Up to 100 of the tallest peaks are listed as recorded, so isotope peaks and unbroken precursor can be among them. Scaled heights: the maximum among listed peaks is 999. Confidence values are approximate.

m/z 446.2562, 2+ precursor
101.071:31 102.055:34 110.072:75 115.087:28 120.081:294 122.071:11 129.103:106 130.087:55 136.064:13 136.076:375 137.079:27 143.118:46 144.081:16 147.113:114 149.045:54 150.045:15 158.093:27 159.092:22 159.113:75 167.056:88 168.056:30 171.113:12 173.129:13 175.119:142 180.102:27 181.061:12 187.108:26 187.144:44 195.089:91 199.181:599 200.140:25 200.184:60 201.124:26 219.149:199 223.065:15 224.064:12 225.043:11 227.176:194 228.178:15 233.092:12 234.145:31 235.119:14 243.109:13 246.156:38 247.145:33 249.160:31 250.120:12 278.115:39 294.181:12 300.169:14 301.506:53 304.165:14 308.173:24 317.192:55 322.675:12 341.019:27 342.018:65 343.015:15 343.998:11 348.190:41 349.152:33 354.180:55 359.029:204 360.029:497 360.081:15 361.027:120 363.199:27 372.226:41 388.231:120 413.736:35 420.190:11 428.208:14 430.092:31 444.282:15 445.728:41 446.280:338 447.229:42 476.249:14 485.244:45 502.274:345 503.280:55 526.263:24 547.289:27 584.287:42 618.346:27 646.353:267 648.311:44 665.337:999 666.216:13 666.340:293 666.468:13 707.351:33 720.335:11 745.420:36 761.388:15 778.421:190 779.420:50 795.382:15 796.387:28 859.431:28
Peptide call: LLYNAAAR
Estimated confidence: very strong
PTMs: none | Chemical formula: C40H66N12O11 | Theoretical neutral mass: 890.4974 Da | Precursor mass error: +0.5 ppm | Matched intensity: 52% | Precursor neutral mass: 890.498 Da | Residues whose order the peaks leave open: none
Identified fragments:
m/z 136.076: imm(Y)
m/z 137.079: imm(Y) isotope
m/z 158.093: y(1)-NH3
m/z 175.119: y(1)
m/z 199.181: a(2)
m/z 200.184: a(2) isotope
m/z 227.176: b(2)
m/z 228.178: b(2) isotope
m/z 246.156: y(2)
m/z 250.120: YN-CO internal
m/z 278.115: YN internal
m/z 300.169: y(3)-NH3
m/z 317.192: y(3)
m/z 349.152: YNA internal
m/z 372.226: b(3)-H2O
m/z 388.231: y(4)
m/z 420.190: YNAA internal
m/z 485.244: y(5)-NH3
m/z 502.274: y(5)
m/z 503.280: y(5) isotope
m/z 646.353: b(6)
m/z 648.311: y(6)-NH3
m/z 665.337: y(6)
m/z 666.340: y(6) isotope
m/z 761.388: y(7)-NH3
m/z 778.421: y(7)
m/z 779.420: y(7) isotope

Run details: Recorded for this sample: organism: Gallus gallus; fraction: high-pH fraction 7. Cleavage enzyme: trypsin. The instrument was Q Exactive, and the fragmentation method was HCD.